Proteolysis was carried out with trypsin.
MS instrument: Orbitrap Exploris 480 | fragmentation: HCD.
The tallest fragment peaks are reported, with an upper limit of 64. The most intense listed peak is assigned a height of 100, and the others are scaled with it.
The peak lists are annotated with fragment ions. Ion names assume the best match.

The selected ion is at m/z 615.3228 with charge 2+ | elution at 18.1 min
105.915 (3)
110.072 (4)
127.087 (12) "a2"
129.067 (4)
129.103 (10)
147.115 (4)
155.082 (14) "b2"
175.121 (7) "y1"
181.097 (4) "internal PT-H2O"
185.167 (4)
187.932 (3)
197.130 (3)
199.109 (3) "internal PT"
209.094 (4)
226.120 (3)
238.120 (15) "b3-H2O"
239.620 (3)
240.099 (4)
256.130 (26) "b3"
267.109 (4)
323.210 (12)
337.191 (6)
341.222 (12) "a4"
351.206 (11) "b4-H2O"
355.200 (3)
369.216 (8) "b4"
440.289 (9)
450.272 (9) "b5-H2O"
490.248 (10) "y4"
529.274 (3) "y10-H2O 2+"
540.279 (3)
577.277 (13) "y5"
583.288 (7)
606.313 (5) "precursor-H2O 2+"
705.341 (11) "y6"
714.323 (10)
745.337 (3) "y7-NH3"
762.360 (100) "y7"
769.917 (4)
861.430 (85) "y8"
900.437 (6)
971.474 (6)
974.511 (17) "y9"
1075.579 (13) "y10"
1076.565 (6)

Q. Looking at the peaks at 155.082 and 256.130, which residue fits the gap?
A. The gap amounts to 101.048; the matching residue is threonine (T) at residue mass 101.048.

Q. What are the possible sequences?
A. GPTIVGQSPSMR
ID confidence: 99%

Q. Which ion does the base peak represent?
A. m/z 762.360 is assigned as y7, that is, the last 7 residues (GQSPSMR), charge 1+.

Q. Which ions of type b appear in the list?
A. b2, b3 and b4.

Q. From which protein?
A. Sigma-54-dependent Fis family transcriptional regulator (C3Y92_04970, A0A4P6HHX0, Solidesulfovibrio carbinolicus), residues 139 to 150.

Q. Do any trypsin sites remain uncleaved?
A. No.